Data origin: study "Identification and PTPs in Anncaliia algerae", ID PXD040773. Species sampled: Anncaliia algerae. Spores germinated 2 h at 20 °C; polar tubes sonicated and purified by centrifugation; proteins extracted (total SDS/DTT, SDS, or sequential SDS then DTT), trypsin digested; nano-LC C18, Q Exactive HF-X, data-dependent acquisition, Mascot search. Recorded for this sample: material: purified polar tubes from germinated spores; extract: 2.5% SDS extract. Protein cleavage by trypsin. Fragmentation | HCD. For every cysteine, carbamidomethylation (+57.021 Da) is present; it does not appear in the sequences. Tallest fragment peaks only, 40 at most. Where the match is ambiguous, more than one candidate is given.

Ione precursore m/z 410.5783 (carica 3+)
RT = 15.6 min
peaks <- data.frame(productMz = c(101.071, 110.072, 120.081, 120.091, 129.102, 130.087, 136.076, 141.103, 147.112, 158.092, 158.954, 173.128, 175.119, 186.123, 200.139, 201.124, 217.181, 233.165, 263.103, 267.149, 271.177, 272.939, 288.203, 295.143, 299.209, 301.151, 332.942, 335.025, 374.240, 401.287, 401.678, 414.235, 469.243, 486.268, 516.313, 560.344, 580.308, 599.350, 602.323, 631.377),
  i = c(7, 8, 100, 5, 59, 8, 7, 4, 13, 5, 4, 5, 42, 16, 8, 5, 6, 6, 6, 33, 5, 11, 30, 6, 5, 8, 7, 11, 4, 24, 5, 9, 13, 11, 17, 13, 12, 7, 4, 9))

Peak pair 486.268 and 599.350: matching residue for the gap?
The two peaks differ by 113.082; this matches leucine or isoleucine (L/I), residue mass 113.084.

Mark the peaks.
m/z 129.102: y1-H2O
m/z 130.087: y1-NH3
m/z 147.112: y1
m/z 186.123: b2
m/z 374.240: y3
m/z 469.243: b5-NH3
m/z 486.268: b5
m/z 560.344: y5
m/z 599.350: b6
m/z 631.377: y6

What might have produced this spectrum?
KGVSNIASVNIK, 99%

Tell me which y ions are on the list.
y1, y3, y5 and y6.